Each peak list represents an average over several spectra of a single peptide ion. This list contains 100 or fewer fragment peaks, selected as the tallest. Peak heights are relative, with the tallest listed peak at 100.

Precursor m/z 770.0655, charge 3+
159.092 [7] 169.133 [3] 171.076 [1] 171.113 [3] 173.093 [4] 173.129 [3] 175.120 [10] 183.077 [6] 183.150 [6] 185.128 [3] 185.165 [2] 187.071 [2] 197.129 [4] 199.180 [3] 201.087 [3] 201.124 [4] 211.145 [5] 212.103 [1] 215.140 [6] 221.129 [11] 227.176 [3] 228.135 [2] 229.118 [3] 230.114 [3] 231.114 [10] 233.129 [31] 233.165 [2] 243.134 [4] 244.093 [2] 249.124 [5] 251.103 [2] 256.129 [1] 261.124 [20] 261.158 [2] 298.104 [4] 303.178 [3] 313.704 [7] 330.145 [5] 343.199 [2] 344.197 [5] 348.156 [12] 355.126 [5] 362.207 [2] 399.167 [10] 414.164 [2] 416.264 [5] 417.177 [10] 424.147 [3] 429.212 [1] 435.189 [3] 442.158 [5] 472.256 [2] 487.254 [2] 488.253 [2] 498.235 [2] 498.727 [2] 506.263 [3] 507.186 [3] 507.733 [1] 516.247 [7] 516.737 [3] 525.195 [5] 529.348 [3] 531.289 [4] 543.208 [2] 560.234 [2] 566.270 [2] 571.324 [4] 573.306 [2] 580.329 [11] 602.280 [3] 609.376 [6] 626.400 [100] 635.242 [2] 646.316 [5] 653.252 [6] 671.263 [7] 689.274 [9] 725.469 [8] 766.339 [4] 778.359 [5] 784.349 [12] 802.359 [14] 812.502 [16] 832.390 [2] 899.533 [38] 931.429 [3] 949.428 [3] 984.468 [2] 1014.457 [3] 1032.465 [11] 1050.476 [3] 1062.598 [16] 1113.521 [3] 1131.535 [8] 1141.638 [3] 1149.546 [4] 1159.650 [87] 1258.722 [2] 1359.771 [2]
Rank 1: EADGSTQIFTVPYSSVPLLQR [near certain]
Modified residues: none
Molecular formula: C103H162N26O34
Calculated mass: 2307.1747 Da
Bond coverage: 15 of 20
Protein: Outer membrane usher protein FimD (fimD, P30130)
Location: 350-370
Protein's organism: Escherichia coli
What each peak is: internal VP-CO = 169.133; a2 = 173.093; internal TV-CO = 173.129; y1 = 175.120; b2-H2O = 183.077; internal PL-CO = 183.150; internal AD = 187.071; internal VP = 197.129; internal LL-CO = 199.180; b2 = 201.087; internal TV = 201.124; internal PL = 211.145; internal TQ-H2O = 212.103; internal FT-CO = 221.129; internal LL = 227.176; internal TQ = 230.114; internal FT-H2O = 231.114; internal PY-CO = 233.129; internal IF-CO = 233.165; internal ADG = 244.093; internal FT = 249.124; internal YS = 251.103; internal PY = 261.124; internal IF = 261.158; b3-H2O = 298.104; y2 = 303.178; y5^2 = 313.704; internal PYS-H2O = 330.145; internal TQI = 343.199; internal IFT-H2O = 344.197; internal PYS = 348.156; b4-H2O = 355.126; internal IFT = 362.207; y3 = 416.264; internal PYSS = 435.189; b5-H2O = 442.158; y4 = 529.348; b6-H2O = 543.208; y10-H2O^2 = 571.324; y10^2 = 580.329; y5-NH3 = 609.376; y5 = 626.400; b7-H2O = 671.263; b7 = 689.274; y6 = 725.469; b8-H2O = 784.349; b8 = 802.359; y7 = 812.502; y8 = 899.533; b9 = 949.428; b10-H2O = 1032.465; b10 = 1050.476; y9 = 1062.598; b11-H2O = 1131.535; y10-H2O = 1141.638; b11 = 1149.546; y10 = 1159.650; y11 = 1258.722; y12 = 1359.771

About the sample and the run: The sample material stems from Escherichia coli. Fragment ions were generated by HCD.